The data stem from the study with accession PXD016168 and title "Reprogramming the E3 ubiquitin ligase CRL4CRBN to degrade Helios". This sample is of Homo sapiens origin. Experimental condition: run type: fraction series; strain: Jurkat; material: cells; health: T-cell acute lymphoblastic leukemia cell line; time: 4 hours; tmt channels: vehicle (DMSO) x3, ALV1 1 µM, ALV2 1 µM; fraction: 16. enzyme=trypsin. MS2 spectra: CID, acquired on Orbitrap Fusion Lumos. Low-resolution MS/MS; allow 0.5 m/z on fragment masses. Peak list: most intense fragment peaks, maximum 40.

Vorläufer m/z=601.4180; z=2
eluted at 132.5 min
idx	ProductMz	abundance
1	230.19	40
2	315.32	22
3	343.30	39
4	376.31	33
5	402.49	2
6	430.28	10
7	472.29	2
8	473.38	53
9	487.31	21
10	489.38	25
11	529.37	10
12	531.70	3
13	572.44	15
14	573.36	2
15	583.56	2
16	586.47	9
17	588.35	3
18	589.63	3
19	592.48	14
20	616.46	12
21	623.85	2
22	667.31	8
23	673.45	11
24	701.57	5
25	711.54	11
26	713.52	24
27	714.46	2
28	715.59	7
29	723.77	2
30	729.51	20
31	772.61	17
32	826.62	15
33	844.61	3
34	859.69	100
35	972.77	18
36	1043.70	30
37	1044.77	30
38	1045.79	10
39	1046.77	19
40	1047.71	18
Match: (+229.16)-LSGLILK(+229.16), probability 45%; (+229.16)-ISGIILK(+229.16), probability 35%; (+229.16)-LSGLLIK(+229.16), probability 15%
Precursor neutral mass: 1200.821 Da
Annotation (top candidate): 315.32 (a1), 343.30 (b1), 376.31 (y1), 402.49 (a2), 430.28 (b2), 472.29 (y2-NH3), 487.31 (b3), 489.38 (y2), 572.44 (a4), 592.48 (precursor-H2O^2), 713.52 (b5), 714.46 (b5 M+1), 715.59 (y4), 772.61 (y5), 826.62 (b6), 859.69 (y6)